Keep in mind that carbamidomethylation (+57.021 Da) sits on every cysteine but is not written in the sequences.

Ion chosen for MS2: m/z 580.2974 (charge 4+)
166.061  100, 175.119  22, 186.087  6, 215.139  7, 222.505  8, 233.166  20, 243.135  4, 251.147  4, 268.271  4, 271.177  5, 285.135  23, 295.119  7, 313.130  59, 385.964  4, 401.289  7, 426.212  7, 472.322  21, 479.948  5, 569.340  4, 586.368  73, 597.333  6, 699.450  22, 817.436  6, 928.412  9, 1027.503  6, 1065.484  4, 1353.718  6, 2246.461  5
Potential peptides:
#1 [Formyl]-HFIEGGDLGNREEHINALIR [tentative]
Marked peaks: 175.119 -> y1; 401.289 -> y3; 472.322 -> y4; 586.368 -> y5; 699.450 -> y6; 166.061 -> b1; 313.130 -> b2; 426.212 -> b3; 271.177 -> y2-NH3; 569.340 -> y5-NH3; 295.119 -> b2-H2O; 285.135 -> a2; 186.087 -> int(NA); 215.139 -> int(IE-CO); 243.135 -> int(IE)

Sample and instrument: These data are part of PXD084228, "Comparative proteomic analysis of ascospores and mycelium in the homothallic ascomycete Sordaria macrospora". The sample is from Sordaria macrospora. Sample details: genotype: wild type; medium: SWG medium. Proteins were proteolysed with trypsin. MS2 spectra: HCD, acquired on Q Exactive HF.